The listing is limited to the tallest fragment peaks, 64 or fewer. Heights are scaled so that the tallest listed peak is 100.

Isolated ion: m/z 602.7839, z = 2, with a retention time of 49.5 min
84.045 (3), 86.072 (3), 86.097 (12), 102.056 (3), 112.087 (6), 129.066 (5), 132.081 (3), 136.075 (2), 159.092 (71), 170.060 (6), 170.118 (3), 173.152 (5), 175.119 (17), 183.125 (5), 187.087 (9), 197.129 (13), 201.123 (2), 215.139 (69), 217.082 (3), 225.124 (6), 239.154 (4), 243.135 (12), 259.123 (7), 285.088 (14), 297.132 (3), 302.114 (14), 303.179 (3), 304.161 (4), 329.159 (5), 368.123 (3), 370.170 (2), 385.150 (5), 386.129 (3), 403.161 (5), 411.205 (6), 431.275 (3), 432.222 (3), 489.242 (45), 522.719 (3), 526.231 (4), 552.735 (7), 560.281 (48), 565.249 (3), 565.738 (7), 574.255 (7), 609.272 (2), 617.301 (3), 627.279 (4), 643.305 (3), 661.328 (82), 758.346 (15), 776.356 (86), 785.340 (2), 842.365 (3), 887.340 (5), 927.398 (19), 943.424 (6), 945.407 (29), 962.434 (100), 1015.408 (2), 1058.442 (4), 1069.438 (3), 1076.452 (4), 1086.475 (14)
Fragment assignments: 84.045 imm(E-H2O); 86.097 imm(L/I); 102.056 a1; 112.087 imm(R-NH3); 129.066 internal AG; 159.092 imm(W); 175.119 y1; 215.139 a2; 217.082 internal DT; 225.124 b2-H2O; 243.135 b2; 302.114 internal WD; 304.161 y2; 385.150 internal WDT-H2O; 403.161 internal WDT; 411.205 b3-H2O; 432.222 y3; 489.242 y4; 526.231 b4-H2O; 560.281 y5; 627.279 b5-H2O; 661.328 y6; 758.346 y7-H2O; 776.356 y7; 945.407 y8-NH3; 962.434 y8
Shortlist:
  EIWDTAGQER | 99%
Chemical formula: C51H77N15O19
Monoisotopic mass: 1203.5520 Da
Explained intensity: 77%
Cleavages seen: 8 of 9
Precursor neutral mass: 1203.553 Da
Order not shown by the fragments: E1-I2

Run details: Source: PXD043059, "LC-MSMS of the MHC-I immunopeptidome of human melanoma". Sampled organism(s): Homo sapiens. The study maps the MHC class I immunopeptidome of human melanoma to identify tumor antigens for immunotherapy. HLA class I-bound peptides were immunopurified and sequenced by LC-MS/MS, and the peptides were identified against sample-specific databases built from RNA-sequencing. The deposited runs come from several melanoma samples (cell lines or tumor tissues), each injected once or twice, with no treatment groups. The peptides were measured without protease digestion. Spectra were acquired on orbitrap.